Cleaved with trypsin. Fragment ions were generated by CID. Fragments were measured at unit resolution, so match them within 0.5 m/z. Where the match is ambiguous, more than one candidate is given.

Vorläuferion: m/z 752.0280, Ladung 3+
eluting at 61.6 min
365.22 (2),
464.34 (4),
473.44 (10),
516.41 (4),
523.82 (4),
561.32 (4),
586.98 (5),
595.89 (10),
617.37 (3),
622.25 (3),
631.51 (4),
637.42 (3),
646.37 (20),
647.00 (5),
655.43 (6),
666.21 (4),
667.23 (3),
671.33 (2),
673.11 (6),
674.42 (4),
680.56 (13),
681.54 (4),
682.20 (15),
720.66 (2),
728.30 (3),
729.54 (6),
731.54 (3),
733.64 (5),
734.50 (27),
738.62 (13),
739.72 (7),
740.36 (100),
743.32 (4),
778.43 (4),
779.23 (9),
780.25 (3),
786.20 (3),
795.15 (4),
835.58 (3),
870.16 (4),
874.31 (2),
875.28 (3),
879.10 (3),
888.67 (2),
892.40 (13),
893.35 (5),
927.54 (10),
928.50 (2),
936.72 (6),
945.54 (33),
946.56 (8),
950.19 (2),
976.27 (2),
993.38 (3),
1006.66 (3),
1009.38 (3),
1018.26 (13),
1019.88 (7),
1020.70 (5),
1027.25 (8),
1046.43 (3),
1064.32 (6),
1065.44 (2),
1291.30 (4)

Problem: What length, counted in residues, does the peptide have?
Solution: Number of residues: 23.

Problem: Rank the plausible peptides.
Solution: NSYDWIITAGSTPSSGTGPSGAK
ID confidence: 0.99

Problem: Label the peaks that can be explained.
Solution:
365.22	b3+
473.44	y11++
523.82	y12++
595.89	y14++ or b11-H2O++
617.37	y7+
646.37	b12-H2O++
666.21	b5+
674.42	y8+
682.20	y16++
738.62	y17++ or b14-H2O++
743.32	y9-H2O+
779.23	b6+
780.25	b6+ isotope
892.40	b7+
893.35	b7+ isotope
945.54	y20++ or y11+
993.38	b8+
1064.32	b9+
1065.44	b9+ isotope

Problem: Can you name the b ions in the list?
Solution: b3, b5, b6, b7, b8 and b9.

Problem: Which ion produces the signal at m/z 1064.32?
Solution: Ion: b9+. m/z: 1064.32. Corresponds to the first 9 residues (NSYDWIITA), charge 1+.

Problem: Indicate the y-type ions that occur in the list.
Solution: y7, y8, y11, y12 and y16.